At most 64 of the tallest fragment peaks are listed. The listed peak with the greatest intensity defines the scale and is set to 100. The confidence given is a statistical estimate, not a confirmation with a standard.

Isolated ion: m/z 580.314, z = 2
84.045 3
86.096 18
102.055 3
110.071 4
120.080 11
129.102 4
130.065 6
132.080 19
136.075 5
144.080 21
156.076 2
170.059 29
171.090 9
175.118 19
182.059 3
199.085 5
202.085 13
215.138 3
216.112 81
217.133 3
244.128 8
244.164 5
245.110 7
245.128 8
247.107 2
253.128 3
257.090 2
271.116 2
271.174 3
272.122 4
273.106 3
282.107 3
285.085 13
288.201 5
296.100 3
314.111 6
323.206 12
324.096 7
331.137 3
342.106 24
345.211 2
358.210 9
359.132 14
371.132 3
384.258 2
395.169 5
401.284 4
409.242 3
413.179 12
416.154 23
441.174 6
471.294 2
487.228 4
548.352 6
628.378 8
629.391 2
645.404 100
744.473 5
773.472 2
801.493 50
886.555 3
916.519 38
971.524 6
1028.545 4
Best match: [Carbamidomethyl]-WDGVPFILR, 0.85
Formula: C56H82N14O13 | Matched intensity: 61% | Backbone bonds with an ion: 8 of 8 | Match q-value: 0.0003 | Taxon: Homo sapiens | Order taken from the database: none
Ion assignments: 175.118 (y1) | 288.201 (y2) | 401.284 (y3) | 548.352 (y4) | 645.404 (y5) | 323.206 (y5^2) | 744.473 (y6) | 801.493 (y7) | 916.519 (y8) | 359.132 (b2) | 416.154 (b3) | 271.174 (y2-NH3) | 384.258 (y3-NH3) | 628.378 (y5-NH3) | 216.112 (a1) | 331.137 (a2) | 217.133 (int(PF-CO)) | 245.128 (int(PF)) | 272.122 (int(DGV)) | 358.210 (int(PFI)) | 471.294 (int(PFIL)) | 86.096 (imm. L/I) | 120.080 (imm. F)

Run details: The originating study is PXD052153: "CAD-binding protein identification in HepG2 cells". Sample: Homo sapiens. Conditions of this sample: strain: HepG2; material: cell lysate; genotype: stable expression of FLAG-tagged CAD; treatment: pull-down with bait FLAG-CAD; extract: anti-FLAG M2 affinity purification, on-bead tryptic digest. Cleaved with trypsin. MS/MS on Q Exactive, fragmentation by HCD.